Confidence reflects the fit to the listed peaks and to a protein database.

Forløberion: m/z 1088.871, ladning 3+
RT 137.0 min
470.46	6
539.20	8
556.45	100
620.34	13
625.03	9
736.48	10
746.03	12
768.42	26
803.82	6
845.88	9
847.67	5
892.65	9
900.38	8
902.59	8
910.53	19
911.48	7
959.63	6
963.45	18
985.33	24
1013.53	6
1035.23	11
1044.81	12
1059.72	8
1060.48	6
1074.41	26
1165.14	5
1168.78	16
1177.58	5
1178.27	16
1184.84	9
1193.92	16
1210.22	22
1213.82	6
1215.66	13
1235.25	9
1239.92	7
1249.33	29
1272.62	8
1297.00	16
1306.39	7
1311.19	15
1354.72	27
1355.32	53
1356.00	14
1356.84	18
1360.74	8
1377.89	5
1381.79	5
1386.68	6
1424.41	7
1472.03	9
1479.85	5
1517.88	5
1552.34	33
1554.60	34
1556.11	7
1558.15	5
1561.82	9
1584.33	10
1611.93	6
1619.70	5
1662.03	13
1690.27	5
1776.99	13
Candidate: [TMTpro]-DGAGMVQREELLSFMGAEEAAPDPAGVGR (prob. 0.99)
PTMs: a TMTpro tag on the N-terminus
Calculated mass: 3263.5876 Da
Explained intensity: 47%
Backbone bonds with an ion: 14 of 28
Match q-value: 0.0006
From protein: SH2B adapter protein 1 (SH2B1, Q9NRF2)
Residues: 242-270
Observed mass: 3263.591 Da
Order not fixed by the main ion series: D1-M5, R8-E9, S13-M15, P22-D23, P24-R29
Assigned peaks:
- y6, 556.45
- y13++, 620.34
- b9++, 625.03
- b5, 736.48
- b11++, 746.03
- y8, 768.42
- y10-H2O, 892.65
- y10, 910.53
- y10 isotope, 911.48
- b7, 963.45
- b15++, 985.33
- b16++, 1013.53
- y12, 1168.78
- b19++, 1178.27
- b20++, 1213.82
- y23++, 1215.66
- b21++, 1249.33
- b23++, 1355.32
- b10-NH3, 1360.74
- b10, 1377.89
- y17, 1662.03

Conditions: The sample was prepared from Homo sapiens. Sample conditions: strain: HEK293T; material: cell lysate, soluble fraction after heating; treatment: thermal gradient 42-62 °C (PISA). Proteolysis: trypsin. Instrument: Orbitrap Eclipse (fragmentation by CID). The fragment scans are low resolution (about ±0.5 m/z).